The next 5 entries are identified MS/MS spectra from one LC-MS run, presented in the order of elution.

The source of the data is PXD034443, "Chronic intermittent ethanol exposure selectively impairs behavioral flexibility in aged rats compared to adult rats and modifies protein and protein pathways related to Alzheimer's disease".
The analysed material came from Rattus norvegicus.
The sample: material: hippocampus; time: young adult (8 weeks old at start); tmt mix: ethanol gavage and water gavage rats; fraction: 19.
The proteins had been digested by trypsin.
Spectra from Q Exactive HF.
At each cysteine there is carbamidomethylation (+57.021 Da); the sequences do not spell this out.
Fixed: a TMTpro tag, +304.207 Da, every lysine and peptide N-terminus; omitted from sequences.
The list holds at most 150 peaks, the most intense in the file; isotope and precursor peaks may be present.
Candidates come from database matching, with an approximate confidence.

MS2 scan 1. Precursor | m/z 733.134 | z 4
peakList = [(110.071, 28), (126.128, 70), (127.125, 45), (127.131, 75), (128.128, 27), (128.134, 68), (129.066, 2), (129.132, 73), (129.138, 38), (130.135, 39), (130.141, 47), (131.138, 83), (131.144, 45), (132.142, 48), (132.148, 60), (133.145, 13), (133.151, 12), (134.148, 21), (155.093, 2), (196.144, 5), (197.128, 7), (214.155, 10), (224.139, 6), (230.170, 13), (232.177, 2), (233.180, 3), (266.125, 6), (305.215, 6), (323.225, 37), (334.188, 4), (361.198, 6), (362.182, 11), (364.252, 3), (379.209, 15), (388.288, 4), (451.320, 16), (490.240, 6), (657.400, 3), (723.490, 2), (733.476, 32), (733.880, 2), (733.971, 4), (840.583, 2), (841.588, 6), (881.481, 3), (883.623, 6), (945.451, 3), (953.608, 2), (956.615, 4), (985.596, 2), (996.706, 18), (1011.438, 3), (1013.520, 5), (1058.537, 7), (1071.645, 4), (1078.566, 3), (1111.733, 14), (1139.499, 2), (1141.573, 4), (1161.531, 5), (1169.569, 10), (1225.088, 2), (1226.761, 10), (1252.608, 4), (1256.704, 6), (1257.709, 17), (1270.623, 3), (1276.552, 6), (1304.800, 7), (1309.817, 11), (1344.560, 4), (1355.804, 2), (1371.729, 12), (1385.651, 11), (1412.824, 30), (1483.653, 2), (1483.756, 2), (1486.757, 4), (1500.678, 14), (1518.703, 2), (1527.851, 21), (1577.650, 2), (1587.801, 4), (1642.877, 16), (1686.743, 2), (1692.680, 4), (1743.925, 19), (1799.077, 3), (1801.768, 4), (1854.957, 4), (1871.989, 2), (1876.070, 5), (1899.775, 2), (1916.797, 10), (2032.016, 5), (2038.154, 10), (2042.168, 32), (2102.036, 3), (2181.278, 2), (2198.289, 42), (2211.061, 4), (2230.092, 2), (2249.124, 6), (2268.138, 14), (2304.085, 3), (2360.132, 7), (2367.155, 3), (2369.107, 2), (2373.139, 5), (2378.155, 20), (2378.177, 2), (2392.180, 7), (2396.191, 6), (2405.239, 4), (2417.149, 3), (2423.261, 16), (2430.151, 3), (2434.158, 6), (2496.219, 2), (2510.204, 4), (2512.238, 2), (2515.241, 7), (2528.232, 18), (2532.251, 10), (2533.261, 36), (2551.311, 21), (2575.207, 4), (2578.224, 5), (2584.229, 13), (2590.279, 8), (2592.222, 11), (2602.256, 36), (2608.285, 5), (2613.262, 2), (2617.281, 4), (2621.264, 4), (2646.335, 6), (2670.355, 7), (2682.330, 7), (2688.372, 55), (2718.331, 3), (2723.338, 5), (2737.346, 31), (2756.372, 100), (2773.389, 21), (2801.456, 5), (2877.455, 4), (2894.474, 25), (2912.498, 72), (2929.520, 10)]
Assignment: QLHQSCQTDDGEDDLKK (0.99)
Ion assignments: 110.071 -> immonium H, 126.128 -> reporter ion, 127.125 -> reporter ion, 127.131 -> reporter ion, 128.128 -> reporter ion, 128.134 -> reporter ion, 129.132 -> reporter ion, 129.138 -> reporter ion, 130.135 -> reporter ion, 130.141 -> reporter ion, 131.138 -> reporter ion, 131.144 -> reporter ion, 132.142 -> reporter ion, 132.148 -> reporter ion, 133.145 -> reporter ion, 133.151 -> reporter ion, 134.148 -> reporter ion, 305.215 -> cleaved tag, 379.209 -> internal LHQ, 451.320 -> y1, 881.481 -> b5-NH3, 883.623 -> y2, 996.706 -> y3, 1058.537 -> b6, 1111.733 -> y4, 1169.569 -> b7-NH3, 1226.761 -> y5, 1270.623 -> b8-NH3, 1355.804 -> y6, 1385.651 -> b9-NH3, 1412.824 -> y7, 1500.678 -> b10-NH3, 1527.851 -> y8, 1642.877 -> y9, 1686.743 -> b12-NH3, 1743.925 -> y10, 1801.768 -> b13-NH3, 1854.957 -> y11-NH3, 1871.989 -> y11, 1916.797 -> b14-NH3, 2032.016 -> y12, 2102.036 -> y13-NH3, 2230.092 -> y14-NH3, 2367.155 -> y15-NH3, 2929.520 -> precursor

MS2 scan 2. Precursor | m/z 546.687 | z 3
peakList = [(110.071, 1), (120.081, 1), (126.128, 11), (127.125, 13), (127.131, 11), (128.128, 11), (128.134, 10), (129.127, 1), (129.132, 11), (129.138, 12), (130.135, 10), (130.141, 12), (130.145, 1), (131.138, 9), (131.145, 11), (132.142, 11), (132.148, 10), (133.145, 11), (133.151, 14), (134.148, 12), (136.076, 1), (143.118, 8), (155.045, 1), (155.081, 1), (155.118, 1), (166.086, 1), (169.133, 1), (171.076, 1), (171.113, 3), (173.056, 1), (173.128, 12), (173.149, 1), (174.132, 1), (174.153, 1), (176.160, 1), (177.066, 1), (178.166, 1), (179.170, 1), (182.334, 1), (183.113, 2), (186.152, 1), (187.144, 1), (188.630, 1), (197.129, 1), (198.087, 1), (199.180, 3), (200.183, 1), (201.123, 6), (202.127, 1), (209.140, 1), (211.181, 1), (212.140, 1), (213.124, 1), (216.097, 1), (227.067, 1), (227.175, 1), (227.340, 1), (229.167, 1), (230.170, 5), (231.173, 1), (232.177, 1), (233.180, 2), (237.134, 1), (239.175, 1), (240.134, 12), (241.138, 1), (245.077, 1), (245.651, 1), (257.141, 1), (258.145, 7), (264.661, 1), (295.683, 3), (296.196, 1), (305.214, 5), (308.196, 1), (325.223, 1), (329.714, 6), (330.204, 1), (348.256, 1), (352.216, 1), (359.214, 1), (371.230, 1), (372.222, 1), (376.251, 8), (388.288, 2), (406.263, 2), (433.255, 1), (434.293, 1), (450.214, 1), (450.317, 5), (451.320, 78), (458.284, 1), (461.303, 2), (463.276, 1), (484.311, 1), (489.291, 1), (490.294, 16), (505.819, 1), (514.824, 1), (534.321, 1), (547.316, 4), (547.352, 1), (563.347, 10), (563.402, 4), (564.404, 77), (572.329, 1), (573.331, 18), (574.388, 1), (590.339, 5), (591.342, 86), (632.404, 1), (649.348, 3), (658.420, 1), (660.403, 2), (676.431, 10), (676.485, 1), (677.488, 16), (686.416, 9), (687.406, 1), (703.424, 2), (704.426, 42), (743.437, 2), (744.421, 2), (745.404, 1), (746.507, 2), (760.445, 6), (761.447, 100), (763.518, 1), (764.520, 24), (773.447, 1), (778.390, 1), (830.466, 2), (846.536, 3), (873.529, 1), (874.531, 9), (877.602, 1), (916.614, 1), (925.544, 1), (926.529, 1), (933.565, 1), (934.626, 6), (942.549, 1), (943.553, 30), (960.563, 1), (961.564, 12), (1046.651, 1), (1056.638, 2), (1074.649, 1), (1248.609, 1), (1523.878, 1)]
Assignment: ANTIGISLIK (0.99)
Ion assignments: 126.128 -> reporter ion, 127.125 -> reporter ion, 127.131 -> reporter ion, 128.128 -> reporter ion, 128.134 -> reporter ion, 129.127 -> reporter ion, 129.132 -> reporter ion, 129.138 -> reporter ion, 130.135 -> reporter ion, 130.141 -> reporter ion, 130.145 -> reporter ion, 131.138 -> reporter ion, 131.145 -> reporter ion, 132.142 -> reporter ion, 132.148 -> reporter ion, 133.145 -> reporter ion, 133.151 -> reporter ion, 134.148 -> reporter ion, 143.118 -> internal IG-CO, 171.113 -> internal IG, 173.128 -> internal IS-CO, 174.132 -> internal IS-CO M+1, 183.113 -> internal IS-H2O, 198.087 -> internal NT-H2O, 199.180 -> internal LI-CO, 200.183 -> internal LI-CO M+1, 201.123 -> internal IS, 202.127 -> internal IS M+1, 216.097 -> internal NT, 227.175 -> internal LI, 240.134 -> internal GIS-H2O, 241.138 -> internal GIS-H2O M+1, 258.145 -> internal GIS, 305.214 -> cleaved tag, 348.256 -> a1, 371.230 -> internal IGIS, 376.251 -> b1, 434.293 -> y1-NH3, 451.320 -> y1, 490.294 -> b2, 563.347 -> a3, 564.404 -> y2, 573.331 -> b3-H2O, 591.342 -> b3, 676.431 -> a4, 677.488 -> y3, 686.416 -> b4-H2O, 687.406 -> b4-NH3, 704.426 -> b4, 743.437 -> b5-H2O, 744.421 -> b5-NH3, 746.507 -> y4-H2O, 761.447 -> b5, 764.520 -> y4, 846.536 -> a6, 874.531 -> b6, 877.602 -> y5, 916.614 -> y6-H2O, 933.565 -> a7, 934.626 -> y6, 943.553 -> b7-H2O, 961.564 -> b7, 1046.651 -> a8, 1056.638 -> b8-H2O, 1074.649 -> b8

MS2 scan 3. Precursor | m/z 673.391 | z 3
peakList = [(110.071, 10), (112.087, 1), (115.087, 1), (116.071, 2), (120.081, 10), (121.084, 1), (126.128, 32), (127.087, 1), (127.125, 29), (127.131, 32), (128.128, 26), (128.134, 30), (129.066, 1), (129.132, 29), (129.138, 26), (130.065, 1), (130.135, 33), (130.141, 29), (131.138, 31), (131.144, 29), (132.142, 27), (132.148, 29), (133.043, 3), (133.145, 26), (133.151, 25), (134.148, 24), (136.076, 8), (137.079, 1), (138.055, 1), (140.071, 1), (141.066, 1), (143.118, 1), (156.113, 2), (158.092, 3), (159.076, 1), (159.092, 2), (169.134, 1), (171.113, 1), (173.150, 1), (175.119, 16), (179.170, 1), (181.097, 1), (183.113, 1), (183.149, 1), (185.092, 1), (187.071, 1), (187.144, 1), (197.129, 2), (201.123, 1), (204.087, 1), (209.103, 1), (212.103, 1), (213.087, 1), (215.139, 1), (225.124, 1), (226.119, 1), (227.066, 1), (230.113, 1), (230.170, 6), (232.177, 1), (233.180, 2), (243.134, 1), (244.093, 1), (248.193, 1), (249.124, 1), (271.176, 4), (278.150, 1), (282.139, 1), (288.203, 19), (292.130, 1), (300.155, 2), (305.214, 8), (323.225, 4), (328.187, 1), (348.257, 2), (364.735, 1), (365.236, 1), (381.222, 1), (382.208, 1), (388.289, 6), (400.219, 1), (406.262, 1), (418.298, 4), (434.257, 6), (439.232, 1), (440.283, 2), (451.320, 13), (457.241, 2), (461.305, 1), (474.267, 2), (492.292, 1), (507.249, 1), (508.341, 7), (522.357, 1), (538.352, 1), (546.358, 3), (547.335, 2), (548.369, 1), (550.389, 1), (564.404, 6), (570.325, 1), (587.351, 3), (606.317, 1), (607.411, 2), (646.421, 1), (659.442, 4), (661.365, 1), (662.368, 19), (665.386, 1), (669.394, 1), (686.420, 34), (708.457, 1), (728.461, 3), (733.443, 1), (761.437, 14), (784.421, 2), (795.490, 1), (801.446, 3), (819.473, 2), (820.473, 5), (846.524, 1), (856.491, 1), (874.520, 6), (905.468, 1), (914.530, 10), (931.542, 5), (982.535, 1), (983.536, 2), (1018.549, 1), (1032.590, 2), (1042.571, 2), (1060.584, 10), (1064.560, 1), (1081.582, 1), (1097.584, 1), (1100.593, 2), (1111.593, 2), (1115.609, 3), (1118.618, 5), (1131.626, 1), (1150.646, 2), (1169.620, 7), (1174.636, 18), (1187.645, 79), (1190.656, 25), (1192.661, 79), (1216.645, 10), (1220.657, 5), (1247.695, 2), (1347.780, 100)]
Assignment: LQLCYQLSTVGK (0.90)
Ion assignments: 126.128 -> reporter ion, 127.125 -> reporter ion, 127.131 -> reporter ion, 128.128 -> reporter ion, 128.134 -> reporter ion, 129.132 -> reporter ion, 129.138 -> reporter ion, 130.135 -> reporter ion, 130.141 -> reporter ion, 131.138 -> reporter ion, 131.144 -> reporter ion, 132.142 -> reporter ion, 132.148 -> reporter ion, 133.043 -> immonium C(cam), 133.145 -> reporter ion, 133.151 -> reporter ion, 134.148 -> reporter ion, 136.076 -> immonium Y, 137.079 -> immonium Y M+1, 305.214 -> cleaved tag, 418.298 -> b1, 451.320 -> y1, 508.341 -> y2, 546.358 -> b2, 607.411 -> y3, 659.442 -> b3, 708.457 -> y4, 795.490 -> y5, 819.473 -> b4, 982.535 -> b5

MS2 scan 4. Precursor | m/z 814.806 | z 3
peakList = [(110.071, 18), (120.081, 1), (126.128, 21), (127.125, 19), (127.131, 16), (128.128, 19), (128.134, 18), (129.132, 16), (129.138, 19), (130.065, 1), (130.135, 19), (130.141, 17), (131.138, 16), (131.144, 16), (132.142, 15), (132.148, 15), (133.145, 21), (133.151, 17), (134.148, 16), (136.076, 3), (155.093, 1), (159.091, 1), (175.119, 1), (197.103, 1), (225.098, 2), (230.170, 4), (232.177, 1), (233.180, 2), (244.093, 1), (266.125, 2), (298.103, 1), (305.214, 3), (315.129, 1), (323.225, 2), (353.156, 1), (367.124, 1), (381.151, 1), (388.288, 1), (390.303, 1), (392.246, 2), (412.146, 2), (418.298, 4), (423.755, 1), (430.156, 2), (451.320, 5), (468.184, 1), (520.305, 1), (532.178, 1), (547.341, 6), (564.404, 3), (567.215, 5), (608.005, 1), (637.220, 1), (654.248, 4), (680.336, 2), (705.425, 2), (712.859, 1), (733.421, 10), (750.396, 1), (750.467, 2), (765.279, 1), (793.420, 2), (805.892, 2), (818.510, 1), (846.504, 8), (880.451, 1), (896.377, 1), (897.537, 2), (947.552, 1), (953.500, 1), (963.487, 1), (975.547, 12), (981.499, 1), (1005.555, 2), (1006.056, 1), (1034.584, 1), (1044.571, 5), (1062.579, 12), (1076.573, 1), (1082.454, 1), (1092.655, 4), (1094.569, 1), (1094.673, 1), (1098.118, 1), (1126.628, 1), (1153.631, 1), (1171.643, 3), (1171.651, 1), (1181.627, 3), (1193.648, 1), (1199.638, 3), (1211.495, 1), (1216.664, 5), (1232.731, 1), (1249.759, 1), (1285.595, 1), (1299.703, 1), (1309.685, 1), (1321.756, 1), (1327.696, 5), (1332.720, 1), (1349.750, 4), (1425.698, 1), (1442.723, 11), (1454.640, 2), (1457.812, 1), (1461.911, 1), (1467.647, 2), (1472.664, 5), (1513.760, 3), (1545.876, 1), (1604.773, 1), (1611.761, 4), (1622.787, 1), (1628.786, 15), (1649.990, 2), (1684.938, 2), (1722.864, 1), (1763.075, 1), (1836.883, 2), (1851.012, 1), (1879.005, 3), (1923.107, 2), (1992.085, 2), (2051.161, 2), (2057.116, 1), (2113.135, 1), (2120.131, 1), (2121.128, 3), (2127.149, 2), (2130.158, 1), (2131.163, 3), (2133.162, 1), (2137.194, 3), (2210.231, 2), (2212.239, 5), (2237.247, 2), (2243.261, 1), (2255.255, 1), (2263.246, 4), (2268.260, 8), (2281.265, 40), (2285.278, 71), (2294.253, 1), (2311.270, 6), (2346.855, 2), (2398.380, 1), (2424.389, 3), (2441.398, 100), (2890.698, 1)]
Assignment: SQCLSTLVRPVFGELK (0.90)
Ion assignments: 120.081 -> immonium F, 126.128 -> reporter ion, 127.125 -> reporter ion, 127.131 -> reporter ion, 128.128 -> reporter ion, 128.134 -> reporter ion, 129.132 -> reporter ion, 129.138 -> reporter ion, 130.135 -> reporter ion, 130.141 -> reporter ion, 131.138 -> reporter ion, 131.144 -> reporter ion, 132.142 -> reporter ion, 132.148 -> reporter ion, 133.145 -> reporter ion, 133.151 -> reporter ion, 134.148 -> reporter ion, 305.214 -> cleaved tag, 392.246 -> b1, 451.320 -> y1, 520.305 -> b2, 564.404 -> y2, 680.336 -> b3, 750.467 -> y4, 793.420 -> b4, 880.451 -> b5, 897.537 -> y5, 953.500 -> a6, 963.487 -> b6-H2O, 981.499 -> b6, 1076.573 -> b7-H2O, 1193.648 -> b8, 1232.731 -> y8-NH3, 1249.759 -> y8, 1321.756 -> a9, 1332.720 -> b9-NH3, 1349.750 -> b9, 1461.911 -> y10, 1545.876 -> b11, 1649.990 -> y12, 1763.075 -> y13, 1851.012 -> a14, 1879.005 -> b14, 1923.107 -> y14, 1992.085 -> b15, 2051.161 -> y15

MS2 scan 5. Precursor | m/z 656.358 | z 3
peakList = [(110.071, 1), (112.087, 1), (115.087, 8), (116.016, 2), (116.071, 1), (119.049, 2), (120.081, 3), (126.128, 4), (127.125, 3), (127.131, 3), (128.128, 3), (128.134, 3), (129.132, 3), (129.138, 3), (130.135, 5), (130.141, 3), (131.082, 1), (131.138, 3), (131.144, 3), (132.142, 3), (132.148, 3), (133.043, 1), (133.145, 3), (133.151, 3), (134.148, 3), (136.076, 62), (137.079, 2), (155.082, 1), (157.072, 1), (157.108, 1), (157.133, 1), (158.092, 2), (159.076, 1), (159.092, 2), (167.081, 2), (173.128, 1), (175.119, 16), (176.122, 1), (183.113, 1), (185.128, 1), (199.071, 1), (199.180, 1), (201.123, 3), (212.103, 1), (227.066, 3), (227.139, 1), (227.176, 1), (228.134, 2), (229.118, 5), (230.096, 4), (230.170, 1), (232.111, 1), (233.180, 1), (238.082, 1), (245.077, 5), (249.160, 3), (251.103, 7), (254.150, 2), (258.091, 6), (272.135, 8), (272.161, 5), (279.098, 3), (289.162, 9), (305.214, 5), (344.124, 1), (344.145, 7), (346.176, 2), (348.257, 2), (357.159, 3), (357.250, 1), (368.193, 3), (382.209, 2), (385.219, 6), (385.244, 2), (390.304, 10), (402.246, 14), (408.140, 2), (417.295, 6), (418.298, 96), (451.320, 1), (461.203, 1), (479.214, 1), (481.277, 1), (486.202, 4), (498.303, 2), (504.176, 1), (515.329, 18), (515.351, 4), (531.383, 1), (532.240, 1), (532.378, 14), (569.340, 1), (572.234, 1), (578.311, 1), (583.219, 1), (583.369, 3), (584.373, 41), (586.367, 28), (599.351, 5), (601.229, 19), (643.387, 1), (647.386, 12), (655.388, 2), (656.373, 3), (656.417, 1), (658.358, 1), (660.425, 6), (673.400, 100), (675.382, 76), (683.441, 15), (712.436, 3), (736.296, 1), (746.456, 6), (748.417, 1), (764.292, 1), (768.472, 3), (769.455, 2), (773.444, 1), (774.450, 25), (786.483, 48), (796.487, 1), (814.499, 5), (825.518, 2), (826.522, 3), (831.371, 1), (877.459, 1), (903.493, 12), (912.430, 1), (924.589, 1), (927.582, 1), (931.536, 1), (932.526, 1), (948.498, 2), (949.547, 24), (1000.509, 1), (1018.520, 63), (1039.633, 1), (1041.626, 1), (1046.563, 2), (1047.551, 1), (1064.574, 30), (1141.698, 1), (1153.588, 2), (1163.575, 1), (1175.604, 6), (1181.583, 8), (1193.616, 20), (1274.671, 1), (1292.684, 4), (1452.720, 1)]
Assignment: LPCVEDYLSAILNR (0.99)
Ion assignments: 112.087 -> immonium R-NH3, 126.128 -> reporter ion, 127.125 -> reporter ion, 127.131 -> reporter ion, 128.128 -> reporter ion, 128.134 -> reporter ion, 129.132 -> reporter ion, 129.138 -> reporter ion, 130.135 -> reporter ion, 130.141 -> reporter ion, 131.082 -> internal SA-CO, 131.138 -> reporter ion, 131.144 -> reporter ion, 132.142 -> reporter ion, 132.148 -> reporter ion, 133.043 -> immonium C(cam), 133.145 -> reporter ion, 133.151 -> reporter ion, 134.148 -> reporter ion, 136.076 -> immonium Y, 137.079 -> immonium Y M+1, 157.108 -> y1-H2O, 157.133 -> internal AI-CO, 158.092 -> y1-NH3, 159.076 -> internal SA, 173.128 -> internal LS-CO, 175.119 -> y1, 176.122 -> y1 M+1, 183.113 -> internal LS-H2O, 185.128 -> internal AI, 199.180 -> internal IL-CO, 201.123 -> internal LS, 227.066 -> internal ED-H2O, 227.176 -> internal IL, 228.134 -> internal LN, 229.118 -> internal VE, 230.096 -> internal PC-CO, 245.077 -> internal ED, 251.103 -> internal DY-CO, 254.150 -> internal LSA-H2O, 258.091 -> internal PC, 272.135 -> y2-NH3, 272.161 -> internal LSA, 279.098 -> internal DY, 289.162 -> y2, 305.214 -> cleaved tag, 344.145 -> internal VED, 357.159 -> internal PCV, 385.219 -> y3-NH3, 385.244 -> internal LSAI, 390.304 -> a1, 402.246 -> y3, 408.140 -> internal EDY, 418.298 -> b1, 479.214 -> internal DYLS, 486.202 -> internal PCVE, 498.303 -> y4-NH3, 504.176 -> internal CVED, 515.329 -> y4, 515.351 -> b2, 569.340 -> y5-NH3, 586.367 -> y5, 601.229 -> internal PCVED, 647.386 -> a3, 673.400 -> y6, 675.382 -> b3, 746.456 -> a4, 764.292 -> internal PCVEDY, 768.472 -> y7-H2O, 769.455 -> y7-NH3, 774.450 -> b4, 786.483 -> y7, 903.493 -> b5, 931.536 -> y8-H2O, 932.526 -> y8-NH3, 949.547 -> y8, 1000.509 -> b6-H2O, 1018.520 -> b6, 1046.563 -> y9-H2O, 1047.551 -> y9-NH3, 1064.574 -> y9, 1153.588 -> a7, 1163.575 -> b7-H2O, 1175.604 -> y10-H2O, 1181.583 -> b7, 1193.616 -> y10, 1274.671 -> y11-H2O, 1292.684 -> y11